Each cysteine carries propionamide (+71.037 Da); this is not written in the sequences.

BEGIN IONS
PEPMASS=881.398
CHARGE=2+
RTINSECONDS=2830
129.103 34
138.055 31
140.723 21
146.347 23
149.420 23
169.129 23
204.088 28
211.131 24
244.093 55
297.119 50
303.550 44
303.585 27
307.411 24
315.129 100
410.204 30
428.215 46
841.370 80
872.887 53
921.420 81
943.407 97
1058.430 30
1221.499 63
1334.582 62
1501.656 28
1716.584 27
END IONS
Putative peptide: ENALLYDPQSSSSSNK plus a sodium ion in place of a proton (+21.982 Da), site not determined - low
Neutral mass: 1760.781 Da
Annotated peaks: 921.42 y9; 1058.43 y10; 1221.50 y11; 1334.58 y12; 244.09 b2; 315.13 b3; 428.22 b4; 841.37 b7; 1501.66 b14; 129.10 y1-18; 297.12 b3-18; 410.20 b4-18; 872.89 precursor-17^2

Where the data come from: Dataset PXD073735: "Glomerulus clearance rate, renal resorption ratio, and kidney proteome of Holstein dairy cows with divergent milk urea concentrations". The sample was sourced from Bos taurus. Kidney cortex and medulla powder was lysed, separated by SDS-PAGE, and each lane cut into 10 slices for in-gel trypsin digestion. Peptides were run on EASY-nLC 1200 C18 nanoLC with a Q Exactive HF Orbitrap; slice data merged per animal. Conditions of this sample: strain: German Holstein; material: kidney cortex and medulla; medium: total mixed ration, 15% crude protein. The digesting enzyme was trypsin. Run on Q Exactive HF.